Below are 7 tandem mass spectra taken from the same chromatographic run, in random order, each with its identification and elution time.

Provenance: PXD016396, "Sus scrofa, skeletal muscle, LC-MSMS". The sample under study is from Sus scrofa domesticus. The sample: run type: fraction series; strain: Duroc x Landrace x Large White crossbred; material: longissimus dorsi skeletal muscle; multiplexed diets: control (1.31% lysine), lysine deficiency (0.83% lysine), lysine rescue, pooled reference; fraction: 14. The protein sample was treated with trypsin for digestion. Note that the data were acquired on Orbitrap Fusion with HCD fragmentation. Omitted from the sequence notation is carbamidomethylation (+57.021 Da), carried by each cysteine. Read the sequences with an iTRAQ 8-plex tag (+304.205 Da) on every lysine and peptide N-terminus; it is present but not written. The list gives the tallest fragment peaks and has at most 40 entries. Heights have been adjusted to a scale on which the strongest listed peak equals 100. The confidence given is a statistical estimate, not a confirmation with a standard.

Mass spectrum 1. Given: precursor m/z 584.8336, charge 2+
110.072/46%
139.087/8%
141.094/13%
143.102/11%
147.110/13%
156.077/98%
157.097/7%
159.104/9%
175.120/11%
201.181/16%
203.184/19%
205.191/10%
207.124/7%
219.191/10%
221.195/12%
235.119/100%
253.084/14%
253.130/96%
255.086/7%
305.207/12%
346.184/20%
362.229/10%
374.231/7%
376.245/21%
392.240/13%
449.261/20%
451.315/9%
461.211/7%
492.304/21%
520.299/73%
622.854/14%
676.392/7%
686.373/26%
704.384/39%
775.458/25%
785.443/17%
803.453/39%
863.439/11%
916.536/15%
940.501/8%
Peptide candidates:
1. SGAPSVLPH - very strong
Ions assigned:
156.077  y1
253.130  y2
392.240  b1
449.261  b2
520.299  b3
704.384  b5
803.453  b6
916.536  b7
235.119  y2-H2O
686.373  b5-H2O
785.443  b6-H2O
492.304  a3
676.392  a5
775.458  a6
110.072  Imm-H
RT: 32.9 min

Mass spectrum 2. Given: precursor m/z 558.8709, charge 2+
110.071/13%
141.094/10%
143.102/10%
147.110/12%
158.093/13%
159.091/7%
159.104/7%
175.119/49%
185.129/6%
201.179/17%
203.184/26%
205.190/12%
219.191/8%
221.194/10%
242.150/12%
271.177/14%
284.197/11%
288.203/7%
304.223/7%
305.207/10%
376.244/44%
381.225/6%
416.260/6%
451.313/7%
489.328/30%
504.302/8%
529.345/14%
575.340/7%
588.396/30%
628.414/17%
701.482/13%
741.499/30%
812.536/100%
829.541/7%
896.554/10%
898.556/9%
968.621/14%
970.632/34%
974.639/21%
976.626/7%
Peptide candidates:
1. ALVLQLR - very strong
Ions assigned:
175.119  y1
288.203  y2
416.260  y3
529.345  y4
628.414  y5
741.499  y6
376.244  b1
489.328  b2
588.396  b3
701.482  b4
829.541  b5
158.093  y1-NH3
271.177  y2-NH3
242.150  int LQ
RT: 50.4 min

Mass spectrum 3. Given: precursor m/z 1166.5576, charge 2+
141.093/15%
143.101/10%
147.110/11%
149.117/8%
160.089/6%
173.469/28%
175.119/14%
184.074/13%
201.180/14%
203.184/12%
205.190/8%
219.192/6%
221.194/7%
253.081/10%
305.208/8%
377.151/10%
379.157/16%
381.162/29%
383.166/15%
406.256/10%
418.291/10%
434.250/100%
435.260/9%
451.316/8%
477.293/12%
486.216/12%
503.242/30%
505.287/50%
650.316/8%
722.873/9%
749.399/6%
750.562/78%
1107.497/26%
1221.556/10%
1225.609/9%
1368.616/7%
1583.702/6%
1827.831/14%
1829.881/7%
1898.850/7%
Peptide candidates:
1. EAPFTNFNPSCLFPACR - very strong
Ions assigned:
175.119  y1
503.242  y4
650.316  y5
1107.497  y9
1221.556  y10
1368.616  y11
1583.702  y13
1827.831  y15
1898.850  y16
434.250  b1
505.287  b2
749.399  b4
1225.609  b8
1829.881  b13
486.216  y4-NH3
406.256  a1
477.293  a2
RT: 69.2 min

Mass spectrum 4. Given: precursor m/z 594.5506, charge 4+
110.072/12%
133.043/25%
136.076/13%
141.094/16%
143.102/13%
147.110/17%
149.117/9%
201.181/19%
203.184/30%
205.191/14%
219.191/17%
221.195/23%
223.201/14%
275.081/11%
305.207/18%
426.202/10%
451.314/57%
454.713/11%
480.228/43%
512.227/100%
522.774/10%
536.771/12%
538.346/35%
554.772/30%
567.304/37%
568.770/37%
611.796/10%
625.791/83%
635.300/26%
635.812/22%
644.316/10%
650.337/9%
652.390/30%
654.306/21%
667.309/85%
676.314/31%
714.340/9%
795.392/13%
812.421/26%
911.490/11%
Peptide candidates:
1. FDM[Oxidation]HGDINTIVCNSK - very strong
Ions assigned:
451.314  y1
538.346  y2
652.390  y3
812.421  y4
911.490  y5
567.304  b2
714.340  b3
426.202  b4²⁺
454.713  b5²⁺
512.227  b6²⁺
568.770  b7²⁺
625.791  b8²⁺
676.314  b9²⁺
795.392  y4-NH3
667.309  b9-H2O²⁺
275.081  int CN
110.072  Imm-H
133.043  Imm-C(cam)
RT: 45.0 min

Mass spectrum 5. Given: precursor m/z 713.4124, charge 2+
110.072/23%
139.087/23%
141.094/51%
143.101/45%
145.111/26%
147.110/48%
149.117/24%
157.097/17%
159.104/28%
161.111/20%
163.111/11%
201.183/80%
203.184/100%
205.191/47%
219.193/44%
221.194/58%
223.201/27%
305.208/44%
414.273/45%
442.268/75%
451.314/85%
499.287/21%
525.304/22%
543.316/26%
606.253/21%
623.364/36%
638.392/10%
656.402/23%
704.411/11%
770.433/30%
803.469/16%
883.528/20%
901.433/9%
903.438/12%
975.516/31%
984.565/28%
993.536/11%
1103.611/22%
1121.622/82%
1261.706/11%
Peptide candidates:
1. HTLFGDK - very strong
Ions assigned:
451.314  y1
623.364  y3
770.433  y4
984.565  y6
442.268  b1
543.316  b2
656.402  b3
803.469  b4
975.516  b6
525.304  b2-H2O
638.392  b3-H2O
414.273  a1
704.411  precursor-H2O²⁺
110.072  Imm-H
RT: 30.2 min

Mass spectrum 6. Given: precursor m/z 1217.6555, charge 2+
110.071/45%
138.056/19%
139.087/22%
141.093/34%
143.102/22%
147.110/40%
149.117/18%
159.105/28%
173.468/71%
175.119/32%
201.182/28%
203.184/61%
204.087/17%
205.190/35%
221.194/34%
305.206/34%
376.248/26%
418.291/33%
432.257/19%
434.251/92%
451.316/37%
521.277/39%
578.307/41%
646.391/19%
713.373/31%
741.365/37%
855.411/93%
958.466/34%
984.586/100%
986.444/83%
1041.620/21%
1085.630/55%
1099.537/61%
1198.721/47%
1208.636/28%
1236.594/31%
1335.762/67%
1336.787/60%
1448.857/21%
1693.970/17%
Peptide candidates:
1. ESGYNMIHLTPLQTLGLSR - very strong
Ions assigned:
175.119  y1
432.257  y4
646.391  y6
984.586  y9
1085.630  y10
1198.721  y11
1335.762  y12
1448.857  y13
1693.970  y15
434.251  b1
521.277  b2
578.307  b3
741.365  b4
855.411  b5
986.444  b6
1099.537  b7
1236.594  b8
713.373  a4
1208.636  precursor-H2O²⁺
110.071  Imm-H
RT: 62.2 min

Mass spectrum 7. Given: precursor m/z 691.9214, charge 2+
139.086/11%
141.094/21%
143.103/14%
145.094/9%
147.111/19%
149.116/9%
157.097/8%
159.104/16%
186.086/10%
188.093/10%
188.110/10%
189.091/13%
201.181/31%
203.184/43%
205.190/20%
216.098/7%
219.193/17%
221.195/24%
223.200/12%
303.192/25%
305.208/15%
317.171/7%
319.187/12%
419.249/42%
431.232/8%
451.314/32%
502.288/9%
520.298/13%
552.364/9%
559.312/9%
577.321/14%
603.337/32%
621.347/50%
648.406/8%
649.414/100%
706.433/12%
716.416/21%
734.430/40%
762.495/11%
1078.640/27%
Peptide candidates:
1. NTTIPTK - very strong
Ions assigned:
451.314  y1
552.364  y2
649.414  y3
762.495  y4
419.249  b1
520.298  b2
621.347  b3
734.430  b4
502.288  b2-H2O
603.337  b3-H2O
716.416  b4-H2O
706.433  a4
305.208  cleaved tag
RT: 27.7 min